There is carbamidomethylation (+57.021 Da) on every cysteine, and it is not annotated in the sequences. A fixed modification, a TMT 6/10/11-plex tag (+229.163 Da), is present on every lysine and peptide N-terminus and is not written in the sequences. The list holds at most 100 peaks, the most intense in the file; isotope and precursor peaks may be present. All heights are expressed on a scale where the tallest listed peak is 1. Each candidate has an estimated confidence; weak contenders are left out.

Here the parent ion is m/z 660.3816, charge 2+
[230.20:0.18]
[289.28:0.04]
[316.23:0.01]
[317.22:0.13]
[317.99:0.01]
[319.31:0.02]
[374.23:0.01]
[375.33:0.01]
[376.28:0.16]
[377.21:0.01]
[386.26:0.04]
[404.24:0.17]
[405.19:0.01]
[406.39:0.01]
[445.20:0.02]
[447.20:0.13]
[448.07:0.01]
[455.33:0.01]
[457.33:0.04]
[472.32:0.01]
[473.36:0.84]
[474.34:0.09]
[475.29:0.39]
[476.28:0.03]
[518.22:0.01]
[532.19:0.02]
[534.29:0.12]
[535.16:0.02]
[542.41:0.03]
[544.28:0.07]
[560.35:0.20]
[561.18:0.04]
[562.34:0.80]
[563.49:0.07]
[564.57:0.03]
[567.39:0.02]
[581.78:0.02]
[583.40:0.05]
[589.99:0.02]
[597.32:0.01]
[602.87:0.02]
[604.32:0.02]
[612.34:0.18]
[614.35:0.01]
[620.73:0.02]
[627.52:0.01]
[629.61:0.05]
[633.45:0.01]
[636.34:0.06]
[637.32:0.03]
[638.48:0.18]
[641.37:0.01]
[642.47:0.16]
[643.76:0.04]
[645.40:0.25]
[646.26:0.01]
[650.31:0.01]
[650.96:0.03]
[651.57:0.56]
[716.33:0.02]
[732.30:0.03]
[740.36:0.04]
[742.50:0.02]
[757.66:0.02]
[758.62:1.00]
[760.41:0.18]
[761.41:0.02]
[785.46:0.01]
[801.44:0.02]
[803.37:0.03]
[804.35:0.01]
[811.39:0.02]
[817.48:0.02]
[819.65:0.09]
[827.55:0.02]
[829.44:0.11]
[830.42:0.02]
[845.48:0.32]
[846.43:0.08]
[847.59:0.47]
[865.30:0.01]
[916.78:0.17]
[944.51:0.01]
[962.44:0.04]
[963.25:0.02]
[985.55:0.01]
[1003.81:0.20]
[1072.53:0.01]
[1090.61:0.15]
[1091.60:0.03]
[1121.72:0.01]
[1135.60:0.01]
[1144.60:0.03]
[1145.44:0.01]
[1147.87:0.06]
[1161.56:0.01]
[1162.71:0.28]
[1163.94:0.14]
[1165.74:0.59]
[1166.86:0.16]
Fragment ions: y2 +PK at 473.36; y3 +S at 560.35; y5 +PT at 758.62; y6 +S at 845.48; b1 +S at 317.22; b2 +S at 404.24; b3 +A at 475.29; b4 +S at 562.34; b6 +PT at 760.41; b7 +S at 847.59; y3-H2O at 542.41; b2-H2O at 386.26; b3-H2O at 457.33; b4-H2O at 544.28; b7-H2O at 829.44; a1 at 289.28; a3 at 447.20; a4 at 534.29; y1 or a2 at 376.28; prec-H2O^2 at 651.57; b2 iso1 at 405.19; y2 iso1 at 474.34; b3 iso1 at 476.28; y3 iso1 at 561.18; b4 iso1 at 563.49; b6 iso1 at 761.41; b7-H2O iso1 at 830.42; y6 iso1 at 846.43
Match: SSASPTSPK
Conf.: confident
Chemical formula: C51[13C]8H100N12[15N]2O19
Explained intensity: 61%
Backbone bonds with an ion: 6 of 8
Measured neutral mass: 1318.749 Da
Cleavage: one end was not made by the enzyme

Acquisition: Taxonomy: Homo sapiens. Exploratory study of the host proteome in bronchoalveolar lavage fluid supernatant from tuberculosis patients, comparing active pretreatment TB cases with clinically cured patients at the end of standard 6-month therapy (one of whom later relapsed). All ten patient samples were multiplexed in a single TMT 10-plex set and fractionated into 10 fractions before LC-MS. Recorded for this sample: material: bronchoalveolar lavage fluid supernatant; mixed groups: active TB pretreatment and end of treatment in one TMT set; extract: albumin and IgG depleted, C18 StageTip fractionated peptides; fraction: fraction 4. Cleaved with trypsin. Acquired on Orbitrap Fusion Lumos with CID. Fragment masses are of low resolution, good to about 0.5 m/z.